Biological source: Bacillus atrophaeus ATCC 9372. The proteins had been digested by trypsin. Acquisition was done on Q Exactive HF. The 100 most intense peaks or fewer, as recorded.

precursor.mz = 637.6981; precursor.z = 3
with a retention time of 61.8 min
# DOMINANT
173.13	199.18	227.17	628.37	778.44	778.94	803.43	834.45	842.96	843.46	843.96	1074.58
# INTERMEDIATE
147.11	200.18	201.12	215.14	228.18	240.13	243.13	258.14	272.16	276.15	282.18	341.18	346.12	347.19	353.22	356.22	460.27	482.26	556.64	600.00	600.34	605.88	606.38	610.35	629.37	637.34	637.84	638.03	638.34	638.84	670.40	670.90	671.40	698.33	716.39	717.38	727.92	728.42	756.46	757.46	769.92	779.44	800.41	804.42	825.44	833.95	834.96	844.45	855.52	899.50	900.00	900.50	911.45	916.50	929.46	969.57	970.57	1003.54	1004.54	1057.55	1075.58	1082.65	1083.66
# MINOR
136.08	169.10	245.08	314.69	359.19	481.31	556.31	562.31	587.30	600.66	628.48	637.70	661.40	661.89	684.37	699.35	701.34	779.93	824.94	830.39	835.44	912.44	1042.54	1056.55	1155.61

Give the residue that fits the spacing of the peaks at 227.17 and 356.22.
Subtraction gives 129.05, which matches the residue mass of glutamate (E) (129.04).

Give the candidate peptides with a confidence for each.
1. LLETDEKLNVKPALAEK | firm, 99%

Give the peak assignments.
147.11 y1; 276.15 y2; 347.19 y3; 460.27 y4; 628.37 y6; 314.69 y6^2+; 756.46 y7; 855.52 y8; 969.57 y9; 1082.65 y10; 605.88 y11^2+; 670.40 y12^2+; 727.92 y13^2+; 778.44 y14^2+; 842.96 y15^2+; 562.31 y15^3+; 899.50 y16^2+; 600.00 y16^3+; 227.17 b2; 356.22 b3; 701.34 b6; 1056.55 b9; 1155.61 b10; 258.14 y2-18; 610.35 y6-18; 661.40 y12-18^2+; 661.89 y12-17^2+; 769.92 y14-17^2+; 833.95 y15-18^2+; 834.45 y15-17^2+; 199.18 a2; 169.10 internal PA; 215.14 internal LE-28; 243.13 internal LE; 245.08 internal DE; 282.18 internal PAL; 346.12 internal ETD; 353.22 internal PALA; 482.26 internal PALAE; 200.18 a2 iso1; 228.18 b2 iso1; 600.34 y16^3+ iso1; 606.38 y11^2+ iso1; 629.37 y6 iso1; 670.90 y12^2+ iso1; 671.40 y12^2+ iso2; 728.42 y13^2+ iso1; 757.46 y7 iso1; 778.94 y14^2+ iso1; 779.44 y14^2+ iso2; 779.93 y14^2+ iso3; 834.96 y15-17^2+ iso1; 843.46 y15^2+ iso1; 843.96 y15^2+ iso2; 900.00 y16^2+ iso1; 900.50 y16^2+ iso2; 970.57 y9 iso1
Another precursor seems to contribute: TVASISPETTIR, charge 2, m/z 637.85; its peaks: 201.12 b2; 272.16 b3; 359.19 b4; 716.39 y6; 803.43 y7; 916.50 y8; 1003.54 y9; 1074.58 y10